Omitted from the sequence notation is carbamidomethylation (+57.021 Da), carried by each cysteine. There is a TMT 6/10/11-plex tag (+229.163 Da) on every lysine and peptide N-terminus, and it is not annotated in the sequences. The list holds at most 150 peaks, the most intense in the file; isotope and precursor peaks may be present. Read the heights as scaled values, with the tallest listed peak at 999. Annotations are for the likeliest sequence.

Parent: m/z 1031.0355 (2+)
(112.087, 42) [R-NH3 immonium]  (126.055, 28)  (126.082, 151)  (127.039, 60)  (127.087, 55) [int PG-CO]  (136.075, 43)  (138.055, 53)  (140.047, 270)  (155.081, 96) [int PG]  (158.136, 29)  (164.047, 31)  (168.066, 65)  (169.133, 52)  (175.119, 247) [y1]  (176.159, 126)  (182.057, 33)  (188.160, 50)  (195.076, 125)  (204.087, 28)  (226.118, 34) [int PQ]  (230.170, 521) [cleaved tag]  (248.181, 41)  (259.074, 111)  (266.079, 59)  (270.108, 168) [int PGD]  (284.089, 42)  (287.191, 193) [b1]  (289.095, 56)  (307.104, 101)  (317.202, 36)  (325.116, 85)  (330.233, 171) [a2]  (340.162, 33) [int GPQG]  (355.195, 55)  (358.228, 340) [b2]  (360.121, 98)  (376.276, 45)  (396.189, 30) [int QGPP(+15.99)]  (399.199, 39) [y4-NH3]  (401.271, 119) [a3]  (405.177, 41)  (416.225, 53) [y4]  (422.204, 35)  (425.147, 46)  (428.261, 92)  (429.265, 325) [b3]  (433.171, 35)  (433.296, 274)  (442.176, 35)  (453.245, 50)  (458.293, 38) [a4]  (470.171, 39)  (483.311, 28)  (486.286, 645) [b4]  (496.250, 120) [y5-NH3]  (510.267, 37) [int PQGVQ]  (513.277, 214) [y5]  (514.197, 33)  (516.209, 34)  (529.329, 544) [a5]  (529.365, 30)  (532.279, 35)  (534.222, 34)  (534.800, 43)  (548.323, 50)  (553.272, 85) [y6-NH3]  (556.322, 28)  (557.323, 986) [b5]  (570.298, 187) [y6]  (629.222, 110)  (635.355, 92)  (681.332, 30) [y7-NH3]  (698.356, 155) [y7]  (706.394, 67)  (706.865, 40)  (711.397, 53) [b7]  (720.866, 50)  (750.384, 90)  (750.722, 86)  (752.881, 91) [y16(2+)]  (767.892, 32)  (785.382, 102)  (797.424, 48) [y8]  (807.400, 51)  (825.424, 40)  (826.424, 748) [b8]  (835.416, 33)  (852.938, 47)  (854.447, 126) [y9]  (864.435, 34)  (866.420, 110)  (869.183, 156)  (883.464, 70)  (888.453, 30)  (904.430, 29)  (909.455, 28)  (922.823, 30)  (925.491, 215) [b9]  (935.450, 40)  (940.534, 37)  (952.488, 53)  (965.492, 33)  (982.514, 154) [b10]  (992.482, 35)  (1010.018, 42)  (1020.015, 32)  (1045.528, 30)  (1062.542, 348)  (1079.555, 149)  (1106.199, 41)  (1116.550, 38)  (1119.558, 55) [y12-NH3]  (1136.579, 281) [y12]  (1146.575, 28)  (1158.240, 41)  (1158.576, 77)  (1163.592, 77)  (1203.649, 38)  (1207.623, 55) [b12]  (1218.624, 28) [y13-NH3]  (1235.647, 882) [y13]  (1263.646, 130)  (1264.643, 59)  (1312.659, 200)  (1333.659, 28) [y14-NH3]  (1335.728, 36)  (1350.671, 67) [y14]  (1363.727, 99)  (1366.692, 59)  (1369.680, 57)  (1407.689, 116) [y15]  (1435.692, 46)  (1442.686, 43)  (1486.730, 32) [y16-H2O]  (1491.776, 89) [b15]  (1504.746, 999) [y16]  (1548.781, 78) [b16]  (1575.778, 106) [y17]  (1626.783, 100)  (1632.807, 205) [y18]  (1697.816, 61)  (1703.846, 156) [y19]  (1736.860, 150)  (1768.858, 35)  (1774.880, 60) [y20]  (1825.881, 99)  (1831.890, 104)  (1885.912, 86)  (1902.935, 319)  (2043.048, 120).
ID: GAAGAPGDVGPQGVQGPP(+15.99)GAR
Assignment confidence: 70%
Measured neutral mass: 2060.056 Da

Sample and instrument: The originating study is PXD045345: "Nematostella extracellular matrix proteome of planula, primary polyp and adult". The sample comes from Nematostella vectensis. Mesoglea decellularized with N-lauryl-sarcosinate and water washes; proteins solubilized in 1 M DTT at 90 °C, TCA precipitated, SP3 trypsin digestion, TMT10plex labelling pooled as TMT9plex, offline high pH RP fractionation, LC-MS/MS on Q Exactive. Recorded for this sample: material: decellularized mesoglea (extracellular matrix). Enzyme used for proteolysis: trypsin. Source instrument: Q Exactive.